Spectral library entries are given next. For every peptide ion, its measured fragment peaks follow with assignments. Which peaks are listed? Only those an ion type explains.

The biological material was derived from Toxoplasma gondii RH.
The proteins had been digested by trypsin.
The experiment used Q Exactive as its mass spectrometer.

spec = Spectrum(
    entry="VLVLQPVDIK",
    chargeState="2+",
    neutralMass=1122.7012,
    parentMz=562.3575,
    ions=[(101.071,6,"Q immonium"),(129.102,7,"y1-H2O"),(147.113,8,"y1"),(185.165,84,"a2"),(213.159,100,"b2"),(242.150,10,"int(LQ)"),(260.197,16,"y2"),(312.155,20,"int(PVD)"),(312.227,24,"b3"),(341.220,10,"int(VLQ)"),(375.222,7,"y3"),(425.238,9,"int(PVDI)"),(425.310,2,"b4"),(454.302,2,"int(LVLQ)"),(571.344,62,"y5"),(681.387,12,"y6-H2O"),(682.377,18,"y6-NH3"),(699.404,8,"y6"),(812.485,31,"y7"),(911.555,39,"y8")]
)
ID confidence: 0.99

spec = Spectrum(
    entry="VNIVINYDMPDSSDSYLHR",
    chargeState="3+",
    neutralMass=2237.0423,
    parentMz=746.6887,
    ions=[(104.053,7,"M immonium"),(136.075,8,"Y immonium"),(175.118,17,"y1"),(185.164,13,"int(IV-CO)"),(186.123,6,"a2"),(197.092,13,"b2-NH3"),(200.139,10,"int(NI-CO)"),(213.159,13,"int(IV)"),(214.118,100,"b2"),(228.134,25,"int(NI)"),(250.118,8,"int(NY-CO)"),(278.113,19,"int(NY)"),(299.207,6,"a3"),(312.178,11,"y2"),(327.202,58,"b3"),(393.139,22,"int(NYD)"),(425.260,5,"y3"),(426.269,13,"b4"),(506.223,8,"int(INYD)"),(588.766,26,"y10(2+)"),(654.286,11,"y11(2+)"),(675.356,11,"y5"),(793.338,8,"y13(2+)"),(850.352,9,"y14(2+)"),(877.414,9,"y7"),(906.896,8,"y15(2+)"),(956.423,6,"y16(2+)"),(964.444,13,"y8"),(1079.475,5,"y9"),(1176.525,58,"y10"),(1307.565,8,"y11"),(1422.592,7,"y12")]
)
ID confidence: 0.99

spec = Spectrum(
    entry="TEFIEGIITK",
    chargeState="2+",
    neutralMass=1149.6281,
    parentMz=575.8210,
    ions=[(102.056,12,"E immonium"),(120.081,52,"F immonium"),(129.102,36,"y1-H2O"),(147.113,20,"y1"),(203.102,93,"a2"),(215.140,8,"int(IT)"),(231.097,100,"b2"),(233.165,18,"int(FI-CO)"),(248.160,20,"y2"),(261.159,8,"int(FI)"),(300.154,8,"int(IEG)"),(361.245,16,"y3"),(378.165,24,"b3"),(447.224,8,"int(FIEG)"),(531.350,20,"y5"),(660.388,51,"y6"),(773.478,35,"y7"),(920.550,52,"y8")]
)
ID confidence: 0.99

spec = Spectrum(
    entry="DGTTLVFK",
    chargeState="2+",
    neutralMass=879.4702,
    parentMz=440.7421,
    ions=[(120.081,14,"F immonium"),(129.102,51,"y1-H2O"),(130.086,50,"y1-NH3"),(145.061,13,"a2"),(147.112,58,"y1"),(173.055,31,"b2"),(294.181,100,"y2"),(393.249,41,"y3"),(506.334,46,"y4"),(607.380,47,"y5")]
)
ID confidence: 0.99

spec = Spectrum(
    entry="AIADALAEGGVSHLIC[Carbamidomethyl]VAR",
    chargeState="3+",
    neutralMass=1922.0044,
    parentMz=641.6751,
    ions=[(110.071,2,"H immonium"),(157.133,100,"a2"),(159.076,1,"int(AD-CO)"),(173.092,2,"int(AE-CO)"),(175.119,6,"y1"),(185.128,48,"b2"),(187.071,8,"int(AD)"),(201.087,3,"int(AE)"),(225.098,2,"int(SH)"),(246.156,4,"y2"),(256.165,9,"b3"),(258.108,27,"int(ADA)"),(300.155,8,"int(IAD)"),(301.153,2,"int(GGVS)"),(315.129,1,"int(AEGG)"),(338.182,1,"int(SHL)"),(343.197,5,"a4"),(345.225,2,"y3"),(353.182,3,"b4-H2O"),(371.192,16,"b4"),(424.219,2,"b5-H2O"),(434.745,4,"y7(2+)"),(442.229,11,"b5"),(478.260,6,"y8(2+)"),(505.255,13,"y4"),(556.305,5,"y10(2+)"),(584.815,17,"y11(2+)"),(618.337,13,"y5"),(649.336,15,"y12(2+)"),(675.848,2,"y13-H2O(2+)"),(684.854,36,"y13(2+)"),(731.422,14,"y6"),(741.397,17,"y14(2+)"),(776.914,13,"y15(2+)"),(825.421,1,"y16-H2O(2+)"),(834.428,11,"y16(2+)"),(860.936,2,"y17-H2O(2+)"),(868.480,12,"y7"),(869.946,25,"y17(2+)"),(955.512,24,"y8"),(1054.581,3,"y9"),(1111.598,7,"y10"),(1168.625,16,"y11"),(1297.669,11,"y12"),(1368.703,9,"y13")]
)
ID confidence: 0.99

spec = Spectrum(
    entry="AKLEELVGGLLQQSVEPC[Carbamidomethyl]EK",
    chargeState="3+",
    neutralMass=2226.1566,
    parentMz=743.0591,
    ions=[(101.071,20,"Q immonium"),(129.102,37,"y1-H2O"),(147.113,10,"y1"),(200.139,9,"b2"),(228.135,16,"int(GGL)"),(242.150,14,"int(LQ)"),(257.125,7,"int(QQ)"),(258.091,9,"int(PC[Carbamidomethyl])"),(341.219,9,"int(GGLL)"),(387.134,13,"int(EPC[Carbamidomethyl])"),(436.184,8,"y3"),(479.717,13,"y8-H2O(2+)"),(515.234,7,"y4-H2O"),(533.239,100,"y4"),(543.750,20,"y9-H2O(2+)"),(644.265,17,"y5-H2O"),(684.387,12,"b6"),(761.349,22,"y6"),(783.468,15,"b7"),(848.380,57,"y7"),(897.504,23,"b9"),(959.416,25,"y8-NH3"),(976.443,23,"y8"),(1010.588,46,"b10"),(1087.467,16,"y9-NH3"),(1104.504,11,"y9"),(1123.678,12,"b11")]
)
ID confidence: 0.99